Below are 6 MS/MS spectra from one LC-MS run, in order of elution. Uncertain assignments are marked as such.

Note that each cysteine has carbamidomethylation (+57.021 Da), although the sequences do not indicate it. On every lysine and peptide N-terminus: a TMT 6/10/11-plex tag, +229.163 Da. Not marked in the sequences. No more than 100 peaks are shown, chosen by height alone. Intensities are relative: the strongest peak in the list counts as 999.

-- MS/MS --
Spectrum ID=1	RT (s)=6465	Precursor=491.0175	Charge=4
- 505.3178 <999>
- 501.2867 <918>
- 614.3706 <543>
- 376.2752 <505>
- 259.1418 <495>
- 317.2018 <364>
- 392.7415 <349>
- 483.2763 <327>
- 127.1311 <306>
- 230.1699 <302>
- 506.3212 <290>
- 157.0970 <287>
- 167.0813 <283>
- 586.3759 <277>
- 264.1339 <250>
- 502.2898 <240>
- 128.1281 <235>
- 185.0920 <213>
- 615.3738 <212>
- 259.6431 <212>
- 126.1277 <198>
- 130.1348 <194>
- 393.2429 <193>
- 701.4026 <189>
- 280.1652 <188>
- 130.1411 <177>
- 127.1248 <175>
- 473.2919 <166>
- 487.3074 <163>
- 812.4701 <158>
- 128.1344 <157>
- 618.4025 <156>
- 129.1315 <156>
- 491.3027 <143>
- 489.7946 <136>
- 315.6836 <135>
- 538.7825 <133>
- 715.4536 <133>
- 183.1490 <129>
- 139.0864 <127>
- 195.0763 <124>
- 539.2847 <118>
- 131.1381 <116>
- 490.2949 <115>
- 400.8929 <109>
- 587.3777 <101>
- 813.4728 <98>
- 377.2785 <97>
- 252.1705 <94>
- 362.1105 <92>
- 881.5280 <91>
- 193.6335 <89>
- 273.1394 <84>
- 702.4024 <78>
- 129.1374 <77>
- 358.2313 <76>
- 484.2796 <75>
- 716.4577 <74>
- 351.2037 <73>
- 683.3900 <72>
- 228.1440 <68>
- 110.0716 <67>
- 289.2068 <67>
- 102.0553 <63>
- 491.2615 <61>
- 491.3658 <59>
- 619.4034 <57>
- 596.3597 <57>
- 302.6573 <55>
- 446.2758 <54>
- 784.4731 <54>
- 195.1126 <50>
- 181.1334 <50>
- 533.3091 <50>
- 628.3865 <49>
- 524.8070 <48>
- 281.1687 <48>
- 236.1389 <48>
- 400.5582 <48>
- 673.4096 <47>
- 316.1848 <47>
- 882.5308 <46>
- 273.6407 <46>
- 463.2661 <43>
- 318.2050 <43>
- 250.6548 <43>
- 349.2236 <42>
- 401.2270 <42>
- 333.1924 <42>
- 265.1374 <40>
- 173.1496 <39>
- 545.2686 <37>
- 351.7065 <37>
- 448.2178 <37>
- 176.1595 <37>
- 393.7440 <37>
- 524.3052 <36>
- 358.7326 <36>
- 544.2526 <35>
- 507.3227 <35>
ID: SPSLSPSPPS[Phospho]PIEK
Probability correct: 0.99
PTMs: phosphorylation on S10; Formula: C79[13C]8H144N17[15N]2O29P; Calculated monoisotopic mass: 1960.0324 Da; Error: +4.3 ppm; Matched intensity: 73%; Species: Mus musculus; Observed mass: 1960.041 Da
Ions assigned: 505.3178 y(2), 501.2867 b(3), 614.3706 b(4), 376.2752 y(1), 317.2018 b(1), 392.7415 y(5)-H3PO4++, 483.2763 b(3)-H2O, 127.1311 tag reporter, 230.1699 tag ion, 506.3212 y(2) isotope, 157.0970 int(PS-CO), 167.0813 int(PS-H2O), 586.3759 a(4), 502.2898 b(3) isotope, 128.1281 tag reporter, 185.0920 int(PS), 615.3738 b(4) isotope, 126.1277 tag reporter, 130.1348 tag reporter, 393.2429 y(5)-H3PO4++ isotope, 701.4026 b(5), 130.1411 tag reporter, 127.1248 tag reporter, 473.2919 a(3), 487.3074 y(2)-H2O, 128.1344 tag reporter, 618.4025 y(3), 129.1315 tag reporter, 538.7825 y(7)++, 715.4536 y(4), 539.2847 y(7)++ isotope, 131.1381 tag reporter, 587.3777 a(4) isotope, 377.2785 y(1) isotope, 362.1105 int(PPS[Phospho]), 881.5280 y(6)-H3PO4, 702.4024 b(5) isotope, 129.1374 tag reporter, 358.2313 y(4)++, 484.2796 b(3)-H2O isotope, 716.4577 y(4) isotope, 683.3900 b(5)-H2O, 289.2068 a(1), 102.0553 Imm-E, 619.4034 y(3) isotope, 596.3597 b(4)-H2O, 784.4731 y(5)-H3PO4, 195.1126 int(PP), 533.3091 y(8)-H3PO4++, 673.4096 a(5), 882.5308 y(6)-H3PO4 isotope, 318.2050 b(1) isotope, 349.2236 y(4)-H2O++, 393.7440 y(5)-H3PO4++ 2nd isotope, 358.7326 y(4)++ isotope, 507.3227 y(2) 2nd isotope

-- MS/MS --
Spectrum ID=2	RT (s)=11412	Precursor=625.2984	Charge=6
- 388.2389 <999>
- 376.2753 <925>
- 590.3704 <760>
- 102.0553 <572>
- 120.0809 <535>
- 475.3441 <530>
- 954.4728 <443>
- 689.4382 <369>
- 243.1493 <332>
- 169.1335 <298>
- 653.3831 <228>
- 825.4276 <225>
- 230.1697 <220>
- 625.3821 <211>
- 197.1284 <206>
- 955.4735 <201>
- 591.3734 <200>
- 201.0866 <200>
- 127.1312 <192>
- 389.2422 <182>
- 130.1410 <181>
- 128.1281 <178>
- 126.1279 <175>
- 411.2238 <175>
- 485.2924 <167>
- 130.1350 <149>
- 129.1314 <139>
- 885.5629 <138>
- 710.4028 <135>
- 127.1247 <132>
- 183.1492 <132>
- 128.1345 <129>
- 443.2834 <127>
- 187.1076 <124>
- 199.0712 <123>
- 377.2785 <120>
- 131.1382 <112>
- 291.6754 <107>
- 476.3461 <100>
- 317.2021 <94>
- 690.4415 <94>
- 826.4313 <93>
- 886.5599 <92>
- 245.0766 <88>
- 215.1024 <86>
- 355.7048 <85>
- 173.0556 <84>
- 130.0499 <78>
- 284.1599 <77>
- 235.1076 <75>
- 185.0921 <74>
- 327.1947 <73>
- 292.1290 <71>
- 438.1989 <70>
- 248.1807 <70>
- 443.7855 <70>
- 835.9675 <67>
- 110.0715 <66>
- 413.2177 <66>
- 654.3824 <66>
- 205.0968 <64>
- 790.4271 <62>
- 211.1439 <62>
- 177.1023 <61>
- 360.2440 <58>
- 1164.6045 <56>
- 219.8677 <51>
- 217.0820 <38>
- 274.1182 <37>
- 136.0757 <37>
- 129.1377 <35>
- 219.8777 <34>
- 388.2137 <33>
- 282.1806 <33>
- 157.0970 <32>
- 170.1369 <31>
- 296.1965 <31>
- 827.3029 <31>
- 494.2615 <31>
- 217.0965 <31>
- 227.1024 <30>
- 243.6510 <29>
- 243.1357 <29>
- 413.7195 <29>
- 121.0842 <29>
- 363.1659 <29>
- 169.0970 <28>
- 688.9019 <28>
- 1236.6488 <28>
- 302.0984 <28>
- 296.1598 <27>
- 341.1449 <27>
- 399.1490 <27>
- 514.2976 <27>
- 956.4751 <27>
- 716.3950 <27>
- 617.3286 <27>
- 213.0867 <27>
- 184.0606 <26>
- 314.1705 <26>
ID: SAPPAGDEPLAETESES[Phospho]EAELAGFS[Phospho]PVVDVK
Probability correct: 0.30
Alternative assignments: SAPPAGDEPLAETES[Phospho]ESEAELAGFS[Phospho]PVVDVK (confidence 0.30); SAPPAGDEPLAET[Phospho]ESESEAELAGFS[Phospho]PVVDVK (confidence 0.25); SAPPAGDEPLAETES[Phospho]ES[Phospho]EAELAGFSPVVDVK (confidence 0.05)
Species: Mus musculus; Observed mass: 3745.747 Da
Ions assigned (top candidate): 388.2389 b(2), 376.2753 y(1), 590.3704 y(3), 102.0553 Imm-E, 120.0809 Imm-F, 475.3441 y(2), 954.4728 b(8), 689.4382 y(4), 169.1335 int(PV-CO), 653.3831 b(5), 825.4276 b(7), 230.1697 tag ion, 625.3821 a(5), 197.1284 int(PV), 955.4735 b(8) isotope, 591.3734 y(3) isotope, 201.0866 int(AE), 127.1312 tag reporter, 389.2422 b(2) isotope, 130.1410 tag reporter, 128.1281 tag reporter, 126.1279 tag reporter, 411.2238 int(EPLA), 485.2924 b(3), 130.1350 tag reporter, 129.1314 tag reporter, 885.5629 y(6), 710.4028 b(6), 127.1247 tag reporter, 183.1492 int(PL-CO), 128.1345 tag reporter, 443.2834 y(6)++, 187.1076 int(VD-CO), 199.0712 int(ES-H2O), 377.2785 y(1) isotope, 131.1382 tag reporter, 476.3461 y(2) isotope, 317.2021 b(1), 690.4415 y(4) isotope, 826.4313 b(7) isotope, 886.5599 y(6) isotope, 245.0766 int(DE), 215.1024 int(VD), 173.0556 int(GD), 438.1989 int(PPAGD), 443.7855 y(6)++ isotope, 654.3824 b(5) isotope, 205.0968 int(GF), 211.1439 int(PL), 177.1023 int(GF-CO), 360.2440 a(2), 1164.6045 b(10), 217.0820 int(ES), 129.1377 tag reporter, 282.1806 int(PLA), 170.1369 int(PV-CO) isotope, 296.1965 int(PVV), 227.1024 int(EP), 243.1357 int(EL), 121.0842 Imm-F isotope, 169.0970 int(AP), 302.0984 int(GDE), 296.1598 int(LAE-H2O), 341.1449 int(PAGD), 399.1490 int(GDEP), 956.4751 b(8) 2nd isotope, 314.1705 int(LAE)

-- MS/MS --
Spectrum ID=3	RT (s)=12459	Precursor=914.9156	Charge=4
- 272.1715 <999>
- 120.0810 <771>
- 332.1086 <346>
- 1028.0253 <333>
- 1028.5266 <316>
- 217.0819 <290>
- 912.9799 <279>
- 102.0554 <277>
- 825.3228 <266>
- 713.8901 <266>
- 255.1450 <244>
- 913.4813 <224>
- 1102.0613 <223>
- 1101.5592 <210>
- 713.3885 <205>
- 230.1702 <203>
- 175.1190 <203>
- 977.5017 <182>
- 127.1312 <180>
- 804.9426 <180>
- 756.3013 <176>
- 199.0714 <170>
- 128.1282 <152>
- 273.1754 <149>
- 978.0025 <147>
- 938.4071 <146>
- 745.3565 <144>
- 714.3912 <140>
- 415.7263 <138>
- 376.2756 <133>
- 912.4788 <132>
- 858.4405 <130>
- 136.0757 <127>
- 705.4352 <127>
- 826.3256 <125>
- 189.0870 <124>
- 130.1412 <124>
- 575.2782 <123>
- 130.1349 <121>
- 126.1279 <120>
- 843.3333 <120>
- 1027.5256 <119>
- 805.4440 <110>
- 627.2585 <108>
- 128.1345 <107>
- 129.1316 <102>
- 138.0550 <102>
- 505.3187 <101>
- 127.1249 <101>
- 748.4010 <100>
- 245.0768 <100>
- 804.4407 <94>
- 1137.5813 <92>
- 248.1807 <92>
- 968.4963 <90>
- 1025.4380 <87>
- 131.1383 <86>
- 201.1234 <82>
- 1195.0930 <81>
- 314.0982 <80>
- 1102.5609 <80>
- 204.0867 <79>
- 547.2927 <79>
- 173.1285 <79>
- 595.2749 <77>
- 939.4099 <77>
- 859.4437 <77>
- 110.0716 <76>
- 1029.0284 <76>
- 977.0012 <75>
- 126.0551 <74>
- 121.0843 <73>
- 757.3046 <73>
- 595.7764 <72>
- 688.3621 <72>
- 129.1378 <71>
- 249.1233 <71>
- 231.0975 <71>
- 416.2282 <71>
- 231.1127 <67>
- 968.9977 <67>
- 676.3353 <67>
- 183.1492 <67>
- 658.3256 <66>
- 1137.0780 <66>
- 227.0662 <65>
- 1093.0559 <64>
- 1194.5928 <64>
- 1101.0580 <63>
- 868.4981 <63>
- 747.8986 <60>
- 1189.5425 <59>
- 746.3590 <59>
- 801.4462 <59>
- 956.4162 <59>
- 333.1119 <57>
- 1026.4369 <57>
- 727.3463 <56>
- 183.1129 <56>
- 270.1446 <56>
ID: S[Phospho]TEESLSEDAFTESELS[Phospho]PIREELLSSEPR
Probability correct: 0.90
Alternative assignments: ST[Phospho]EESLSEDAFTESELS[Phospho]PIREELLSSEPR (confidence 0.05)
PTMs: phosphorylation on S1 and phosphorylation on S17; Formula: C145[13C]4H241N36[15N]O65P2; Calculated monoisotopic mass: 3655.6270 Da; Error: +1.7 ppm; Matched intensity: 69%; Species: Mus musculus; Observed mass: 3655.633 Da
Ions assigned (top candidate): 272.1715 y(2), 120.0810 Imm-F, 332.1086 int(SED), 217.0819 int(ES), 102.0554 Imm-E, 825.3228 b(5)-H2O, 713.8901 y(12)++ isotope, 255.1450 y(2)-NH3, 713.3885 y(12)++, 230.1702 tag ion, 175.1190 y(1), 127.1312 tag reporter, 804.9426 y(14)-H3PO4++ isotope, 756.3013 b(4), 199.0714 int(ES-H2O), 128.1282 tag reporter, 273.1754 y(2) isotope, 938.4071 b(6)-H2O, 745.3565 b(5)-H3PO4, 714.3912 y(12)++ 2nd isotope, 912.4788 y(8)-H2O, 858.4405 b(6)-H3PO4, 826.3256 b(5)-H2O isotope, 189.0870 int(ES-CO), 130.1412 tag reporter, 575.2782 y(5), 130.1349 tag reporter, 126.1279 tag reporter, 843.3333 b(5), 1027.5256 y(18)-H3PO4++, 805.4440 y(14)-H3PO4++ 2nd isotope, 627.2585 b(3), 128.1345 tag reporter, 129.1316 tag reporter, 127.1249 tag reporter, 748.4010 y(13)-H3PO4++ isotope, 245.0768 int(ED), 804.4407 y(14)-H3PO4++, 1025.4380 b(7)-H2O, 131.1383 tag reporter, 201.1234 int(SL), 314.0982 int(SED-H2O), 173.1285 int(SL-CO), 939.4099 b(6)-H2O isotope, 859.4437 b(6)-H3PO4 isotope, 977.0012 y(17)-H3PO4++, 121.0843 Imm-F isotope, 757.3046 b(4) isotope, 688.3621 y(6), 129.1378 tag reporter, 249.1233 int(FT), 231.0975 int(TE), 231.1127 int(FT-H2O), 658.3256 b(4)-H3PO4, 227.0662 int(ED-H2O), 1101.0580 y(19)-H3PO4++, 747.8986 y(13)-H3PO4++, 1189.5425 b(9)-H3PO4, 746.3590 b(5)-H3PO4 isotope, 801.4462 y(7), 956.4162 b(6), 333.1119 int(SED) isotope, 1026.4369 b(7)-H2O isotope, 183.1129 int(SL-H2O)

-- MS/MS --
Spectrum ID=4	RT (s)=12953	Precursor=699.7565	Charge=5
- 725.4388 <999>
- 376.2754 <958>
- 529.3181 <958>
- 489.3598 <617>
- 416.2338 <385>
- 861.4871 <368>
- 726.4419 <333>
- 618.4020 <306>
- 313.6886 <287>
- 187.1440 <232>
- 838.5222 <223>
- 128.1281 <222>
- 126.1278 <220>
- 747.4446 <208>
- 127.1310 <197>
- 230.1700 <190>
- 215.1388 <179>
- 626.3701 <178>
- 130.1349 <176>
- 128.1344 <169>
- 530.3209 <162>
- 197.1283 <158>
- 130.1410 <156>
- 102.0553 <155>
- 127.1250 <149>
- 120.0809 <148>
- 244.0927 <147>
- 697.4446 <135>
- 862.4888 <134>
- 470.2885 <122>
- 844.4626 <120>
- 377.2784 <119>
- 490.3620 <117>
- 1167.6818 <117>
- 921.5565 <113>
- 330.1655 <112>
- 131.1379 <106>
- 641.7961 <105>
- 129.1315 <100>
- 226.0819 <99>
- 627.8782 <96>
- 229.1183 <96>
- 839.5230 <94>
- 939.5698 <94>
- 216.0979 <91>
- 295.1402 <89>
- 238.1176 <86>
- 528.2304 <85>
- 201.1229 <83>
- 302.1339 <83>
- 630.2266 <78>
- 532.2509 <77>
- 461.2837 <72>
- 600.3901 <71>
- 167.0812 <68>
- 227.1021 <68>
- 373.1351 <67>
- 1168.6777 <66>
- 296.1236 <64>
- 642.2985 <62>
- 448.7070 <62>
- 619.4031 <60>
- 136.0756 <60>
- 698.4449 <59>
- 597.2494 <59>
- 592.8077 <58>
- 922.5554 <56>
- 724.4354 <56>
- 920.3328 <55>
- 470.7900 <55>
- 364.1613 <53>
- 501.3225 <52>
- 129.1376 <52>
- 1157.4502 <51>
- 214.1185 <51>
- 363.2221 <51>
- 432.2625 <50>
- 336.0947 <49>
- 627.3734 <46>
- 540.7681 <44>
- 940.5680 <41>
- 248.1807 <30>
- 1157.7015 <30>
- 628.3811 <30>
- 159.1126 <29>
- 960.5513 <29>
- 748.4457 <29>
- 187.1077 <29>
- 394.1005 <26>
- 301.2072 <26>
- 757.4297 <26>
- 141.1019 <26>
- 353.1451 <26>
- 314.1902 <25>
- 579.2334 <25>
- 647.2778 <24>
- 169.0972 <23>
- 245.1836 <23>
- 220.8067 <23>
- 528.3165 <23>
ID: ADLPVITIDPAS[Phospho]PQS[Phospho]PESVDLVNEELK
Probability correct: 0.75
Alternative assignments: ADLPVITIDPAS[Phospho]PQSPES[Phospho]VDLVNEELK (confidence 0.15); ADLPVITIDPASPQS[Phospho]PES[Phospho]VDLVNEELK (confidence 0.10)
Species: Mus musculus; Observed mass: 3493.746 Da
Ions assigned (top candidate): 725.4388 b(5), 376.2754 y(1), 529.3181 b(3), 489.3598 y(2), 416.2338 b(2), 861.4871 y(5), 726.4419 b(5) isotope, 618.4020 y(3), 187.1440 int(IT-CO), 838.5222 b(6), 128.1281 tag reporter, 126.1278 tag reporter, 747.4446 y(4), 127.1310 tag reporter, 230.1700 tag ion, 215.1388 int(IT), 626.3701 b(4), 130.1349 tag reporter, 128.1344 tag reporter, 530.3209 b(3) isotope, 197.1283 int(PV), 130.1410 tag reporter, 102.0553 Imm-E, 127.1250 tag reporter, 244.0927 int(NE), 697.4446 a(5), 862.4888 y(5) isotope, 844.4626 y(5)-NH3, 377.2784 y(1) isotope, 490.3620 y(2) isotope, 1167.6818 b(9), 921.5565 b(7)-H2O, 330.1655 int(TID), 131.1379 tag reporter, 129.1315 tag reporter, 226.0819 int(NE-H2O), 229.1183 int(DL), 839.5230 b(6) isotope, 939.5698 b(7), 216.0979 int(NE-CO), 528.2304 int(PESVD), 201.1229 int(DL-CO), 302.1339 int(SVD), 600.3901 y(3)-H2O, 227.1021 int(PE), 373.1351 int(NEE), 1168.6777 b(9) isotope, 619.4031 y(3) isotope, 698.4449 a(5) isotope, 922.5554 b(7)-H2O isotope, 501.3225 a(3), 129.1376 tag reporter, 214.1185 int(VN), 336.0947 int(PAS[Phospho]), 627.3734 b(4) isotope, 940.5680 b(7) isotope, 628.3811 b(4) 2nd isotope, 159.1126 int(SV-CO), 960.5513 y(6), 748.4457 y(4) isotope, 187.1077 int(SV), 394.1005 int(S[Phospho]PE), 301.2072 b(1), 141.1019 int(PA-CO), 169.0972 int(PA), 245.1836 y(2)++, 528.3165 y(7)-H2O++

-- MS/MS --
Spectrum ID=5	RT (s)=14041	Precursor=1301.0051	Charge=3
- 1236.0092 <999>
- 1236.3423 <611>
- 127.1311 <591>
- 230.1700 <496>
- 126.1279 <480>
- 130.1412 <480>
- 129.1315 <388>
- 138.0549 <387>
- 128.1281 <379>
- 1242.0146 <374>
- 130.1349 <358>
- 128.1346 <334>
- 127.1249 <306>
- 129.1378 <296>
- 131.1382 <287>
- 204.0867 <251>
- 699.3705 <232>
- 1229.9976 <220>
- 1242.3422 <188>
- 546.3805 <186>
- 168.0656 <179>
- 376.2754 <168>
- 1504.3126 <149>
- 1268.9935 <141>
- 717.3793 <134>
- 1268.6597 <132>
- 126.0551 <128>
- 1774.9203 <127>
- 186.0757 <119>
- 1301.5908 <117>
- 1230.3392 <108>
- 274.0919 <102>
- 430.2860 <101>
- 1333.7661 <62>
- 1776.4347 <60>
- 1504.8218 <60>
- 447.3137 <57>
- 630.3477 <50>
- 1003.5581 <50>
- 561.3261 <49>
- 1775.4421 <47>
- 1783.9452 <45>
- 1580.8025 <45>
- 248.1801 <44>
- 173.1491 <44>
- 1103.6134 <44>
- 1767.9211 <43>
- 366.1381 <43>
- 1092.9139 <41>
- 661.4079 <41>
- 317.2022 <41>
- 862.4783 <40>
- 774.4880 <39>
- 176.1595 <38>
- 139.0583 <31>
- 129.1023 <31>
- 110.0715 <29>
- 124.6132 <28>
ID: SLMSS[Phospho]PEDLT[Phospho]KDFEELKAEEIDVAK
Probability correct: 0.50
Alternative assignments: SLMS[Phospho]SPEDLT[Phospho]KDFEELKAEEIDVAK (confidence 0.30); SLMS[Phospho]S[Phospho]PEDLTKDFEELKAEEIDVAK (confidence 0.10)
Species: Mus musculus; Observed mass: 3899.993 Da
Ions assigned (top candidate): 127.1311 tag reporter, 230.1700 tag ion, 126.1279 tag reporter, 130.1412 tag reporter, 129.1315 tag reporter, 128.1281 tag reporter, 130.1349 tag reporter, 128.1346 tag reporter, 127.1249 tag reporter, 129.1378 tag reporter, 131.1382 tag reporter, 546.3805 y(3), 376.2754 y(1), 717.3793 b(5)-H3PO4, 430.2860 b(2), 447.3137 y(2), 630.3477 b(4)-H2O, 561.3261 b(3), 1103.6134 y(8), 661.4079 y(4), 317.2022 b(1), 774.4880 y(5)

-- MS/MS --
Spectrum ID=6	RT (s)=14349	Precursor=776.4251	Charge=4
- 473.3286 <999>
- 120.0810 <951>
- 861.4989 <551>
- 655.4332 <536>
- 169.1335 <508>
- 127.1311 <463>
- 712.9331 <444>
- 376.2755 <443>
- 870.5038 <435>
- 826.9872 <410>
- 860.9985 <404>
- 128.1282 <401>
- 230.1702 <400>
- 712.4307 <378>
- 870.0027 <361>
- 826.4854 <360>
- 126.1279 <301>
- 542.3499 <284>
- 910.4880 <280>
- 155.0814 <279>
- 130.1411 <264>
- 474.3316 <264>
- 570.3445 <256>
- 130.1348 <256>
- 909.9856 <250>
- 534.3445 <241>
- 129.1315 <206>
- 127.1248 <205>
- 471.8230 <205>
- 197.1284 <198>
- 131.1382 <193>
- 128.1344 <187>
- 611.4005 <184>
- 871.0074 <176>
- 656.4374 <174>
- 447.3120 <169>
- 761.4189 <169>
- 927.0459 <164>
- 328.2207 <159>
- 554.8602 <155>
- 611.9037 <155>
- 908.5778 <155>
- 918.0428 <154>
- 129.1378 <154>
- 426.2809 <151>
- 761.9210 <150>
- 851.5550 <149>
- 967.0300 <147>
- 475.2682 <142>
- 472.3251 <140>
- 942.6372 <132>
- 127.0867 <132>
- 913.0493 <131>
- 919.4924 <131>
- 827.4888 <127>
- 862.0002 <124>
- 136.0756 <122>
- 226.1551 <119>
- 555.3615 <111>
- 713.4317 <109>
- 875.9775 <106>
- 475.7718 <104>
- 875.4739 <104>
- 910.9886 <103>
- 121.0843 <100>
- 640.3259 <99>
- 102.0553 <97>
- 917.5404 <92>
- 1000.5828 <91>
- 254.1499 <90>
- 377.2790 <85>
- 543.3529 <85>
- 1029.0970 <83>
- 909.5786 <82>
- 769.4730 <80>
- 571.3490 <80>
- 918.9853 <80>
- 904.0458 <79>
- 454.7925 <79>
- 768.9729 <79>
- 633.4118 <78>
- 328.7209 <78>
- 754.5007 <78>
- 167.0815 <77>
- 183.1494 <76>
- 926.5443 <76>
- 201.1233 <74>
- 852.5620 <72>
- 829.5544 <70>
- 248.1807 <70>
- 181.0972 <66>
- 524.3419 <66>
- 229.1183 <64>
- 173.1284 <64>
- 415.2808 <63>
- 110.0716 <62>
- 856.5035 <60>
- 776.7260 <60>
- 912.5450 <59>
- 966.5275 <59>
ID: IEKLPS[Phospho]ISDLDSIFGPVLS[Phospho]PK
Probability correct: 0.99
PTMs: phosphorylation on S6 and phosphorylation on S19; Formula: C128[13C]12H233N26[15N]3O44P2; Calculated monoisotopic mass: 3101.6675 Da; Error: +1.2 ppm; Matched intensity: 82%; Species: Mus musculus; Observed mass: 3101.671 Da
Ions assigned: 473.3286 y(2), 120.0810 Imm-F, 655.4332 y(4)-H3PO4, 169.1335 int(PV-CO), 127.1311 tag reporter, 712.9331 b(9)-H3PO4++ isotope, 376.2755 y(1), 870.5038 b(12)-H3PO4++ isotope, 826.9872 b(11)-H3PO4++ isotope, 128.1282 tag reporter, 230.1702 tag ion, 712.4307 b(9)-H3PO4++, 870.0027 b(12)-H3PO4++, 826.4854 b(11)-H3PO4++, 126.1279 tag reporter, 542.3499 y(3)-H3PO4, 910.4880 b(12)-H2O++ isotope, 155.0814 int(GP), 130.1411 tag reporter, 474.3316 y(2) isotope, 130.1348 tag reporter, 909.9856 b(12)-H2O++, 129.1315 tag reporter, 127.1248 tag reporter, 471.8230 b(4)++, 197.1284 int(PV), 131.1382 tag reporter, 128.1344 tag reporter, 611.4005 b(7)-H3PO4++, 871.0074 b(12)-H3PO4++ 2nd isotope, 656.4374 y(4)-H3PO4 isotope, 761.4189 b(9)++, 927.0459 b(13)-H3PO4++ isotope, 328.2207 y(4)-H3PO4++, 554.8602 b(6)-H3PO4++, 611.9037 b(7)-H3PO4++ isotope, 908.5778 y(7)-H3PO4, 129.1378 tag reporter, 426.2809 y(6)-H3PO4++, 761.9210 b(9)++ isotope, 851.5550 y(6)-H3PO4, 475.2682 y(6)++, 472.3251 b(4)++ isotope, 942.6372 b(4), 127.0867 int(GP-CO), 919.4924 b(12)++ isotope, 827.4888 b(11)-H3PO4++ 2nd isotope, 555.3615 b(6)-H3PO4++ isotope, 713.4317 b(9)-H3PO4++ 2nd isotope, 875.9775 b(11)++ isotope, 475.7718 y(6)++ isotope, 875.4739 b(11)++, 910.9886 b(12)-H2O++ 2nd isotope, 121.0843 Imm-F isotope, 640.3259 y(3), 102.0553 Imm-E, 254.1499 int(GPV), 377.2790 y(1) isotope, 543.3529 y(3)-H3PO4 isotope, 909.5786 y(7)-H3PO4 isotope, 769.4730 b(10)-H3PO4++ isotope, 918.9853 b(12)++, 454.7925 y(7)-H3PO4++, 768.9729 b(10)-H3PO4++, 328.7209 y(4)-H3PO4++ isotope, 754.5007 y(5)-H3PO4, 926.5443 b(13)-H3PO4++, 201.1233 int(IS), 852.5620 y(6)-H3PO4 isotope, 829.5544 b(3), 229.1183 int(DL), 173.1284 int(IS-CO), 415.2808 b(3)++, 966.5275 b(13)-H2O++

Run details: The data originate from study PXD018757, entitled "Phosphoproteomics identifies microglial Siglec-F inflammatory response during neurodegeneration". The sample comes from Mus musculus. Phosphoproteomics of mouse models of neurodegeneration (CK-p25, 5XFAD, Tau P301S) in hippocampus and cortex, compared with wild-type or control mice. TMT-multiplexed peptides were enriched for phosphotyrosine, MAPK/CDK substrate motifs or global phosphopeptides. Sample details: method: TMT labelled, phosphopeptide enrichment, LC-MS/MS. Digestion of the proteins employed trypsin. The spectra were recorded with HCD fragmentation.